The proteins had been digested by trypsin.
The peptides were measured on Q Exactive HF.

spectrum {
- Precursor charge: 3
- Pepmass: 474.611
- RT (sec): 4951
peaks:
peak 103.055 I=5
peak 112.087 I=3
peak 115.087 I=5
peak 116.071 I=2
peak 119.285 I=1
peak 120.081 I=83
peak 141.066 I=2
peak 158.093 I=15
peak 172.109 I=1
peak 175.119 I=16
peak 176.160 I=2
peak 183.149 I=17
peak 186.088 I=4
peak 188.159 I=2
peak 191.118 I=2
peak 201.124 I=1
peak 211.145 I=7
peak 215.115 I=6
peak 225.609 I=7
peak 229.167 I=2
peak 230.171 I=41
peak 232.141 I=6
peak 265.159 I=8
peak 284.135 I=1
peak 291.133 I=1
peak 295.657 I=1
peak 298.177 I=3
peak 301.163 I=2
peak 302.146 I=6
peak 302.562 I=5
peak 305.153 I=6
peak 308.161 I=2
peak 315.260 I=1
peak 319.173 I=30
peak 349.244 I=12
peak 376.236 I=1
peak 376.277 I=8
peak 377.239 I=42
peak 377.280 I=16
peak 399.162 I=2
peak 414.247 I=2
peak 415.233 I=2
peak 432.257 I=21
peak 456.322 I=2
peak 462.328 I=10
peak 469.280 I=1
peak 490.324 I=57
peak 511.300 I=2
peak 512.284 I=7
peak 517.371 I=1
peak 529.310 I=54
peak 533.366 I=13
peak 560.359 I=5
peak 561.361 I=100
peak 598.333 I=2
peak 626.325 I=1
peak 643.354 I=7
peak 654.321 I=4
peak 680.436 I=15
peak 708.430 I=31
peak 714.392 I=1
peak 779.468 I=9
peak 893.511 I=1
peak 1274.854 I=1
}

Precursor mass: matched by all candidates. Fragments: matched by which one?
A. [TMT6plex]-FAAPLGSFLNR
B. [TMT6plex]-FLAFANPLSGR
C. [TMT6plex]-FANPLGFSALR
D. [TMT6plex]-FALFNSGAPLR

B
Per candidate, the matched b and y ions number 2 for A, 14 for B, 2 for C and 5 for D.

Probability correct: 0.99
Fragment ions: 175.119 (y1) | 232.141 (y2) | 319.173 (y3) | 432.257 (y4) | 529.310 (y5) | 265.159 (y5^2) | 643.354 (y6) | 714.392 (y7) | 377.239 (b1) | 490.324 (b2) | 561.361 (b3) | 708.430 (b4) | 779.468 (b5) | 893.511 (b6) | 158.093 (y1-NH3) | 215.115 (y2-NH3) | 301.163 (y3-H2O) | 302.146 (y3-NH3) | 414.247 (y4-H2O) | 415.233 (y4-NH3) | 511.300 (y5-H2O) | 512.284 (y5-NH3) | 626.325 (y6-NH3) | 349.244 (a1) | 462.328 (a2) | 533.366 (a3) | 680.436 (a4) | 183.149 (internal PL-CO) | 186.088 (internal AN) | 201.124 (internal LS) | 211.145 (internal PL) | 298.177 (internal PLS) | 112.087 (imm. R-NH3) | 120.081 (imm. F) | 230.171 (tag ion)